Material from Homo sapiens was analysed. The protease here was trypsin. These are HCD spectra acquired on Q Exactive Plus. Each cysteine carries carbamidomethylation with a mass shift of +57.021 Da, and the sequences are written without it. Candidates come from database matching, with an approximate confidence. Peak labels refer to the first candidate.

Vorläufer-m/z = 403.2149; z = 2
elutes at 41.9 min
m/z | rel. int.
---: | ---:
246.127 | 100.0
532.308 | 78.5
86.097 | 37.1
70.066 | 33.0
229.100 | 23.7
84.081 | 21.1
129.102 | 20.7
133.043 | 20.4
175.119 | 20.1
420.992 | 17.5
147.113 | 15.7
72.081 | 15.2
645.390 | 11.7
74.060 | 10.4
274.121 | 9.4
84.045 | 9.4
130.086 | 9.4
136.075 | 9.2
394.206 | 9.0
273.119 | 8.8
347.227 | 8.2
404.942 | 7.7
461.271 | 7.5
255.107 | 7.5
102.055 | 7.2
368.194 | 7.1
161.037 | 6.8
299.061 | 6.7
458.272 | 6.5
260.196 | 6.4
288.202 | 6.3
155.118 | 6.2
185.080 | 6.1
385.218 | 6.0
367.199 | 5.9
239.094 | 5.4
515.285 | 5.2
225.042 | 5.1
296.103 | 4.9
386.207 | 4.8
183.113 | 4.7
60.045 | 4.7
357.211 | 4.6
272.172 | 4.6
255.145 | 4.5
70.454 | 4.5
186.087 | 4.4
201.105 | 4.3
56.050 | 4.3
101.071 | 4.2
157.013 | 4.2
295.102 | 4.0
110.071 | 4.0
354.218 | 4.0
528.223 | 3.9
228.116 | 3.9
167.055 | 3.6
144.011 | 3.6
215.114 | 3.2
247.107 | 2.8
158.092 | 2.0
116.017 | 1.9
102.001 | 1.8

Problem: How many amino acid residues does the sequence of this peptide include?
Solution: The peptide is 7 residues long.

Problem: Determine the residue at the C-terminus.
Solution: Lysine (K)

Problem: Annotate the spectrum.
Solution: 147.11 -> y1; 260.20 -> y2; 347.23 -> y3; 461.27 -> y4; 532.31 -> y5; 645.39 -> y6; 274.12 -> b2; 129.10 -> y1-18; 130.09 -> y1-17; 515.29 -> y5-17; 528.22 -> b5-18; 133.04 -> a1; 246.13 -> a2; 394.21 -> prec-18^2+; 158.09 -> internal AN-28; 186.09 -> internal AN; 255.11 -> internal ANS-18; 273.12 -> internal ANS; 60.05 -> immonium S; 84.08 -> immonium K-17; 86.10 -> immonium L/I

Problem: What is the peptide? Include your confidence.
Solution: CIANSLK
Probability: 0.99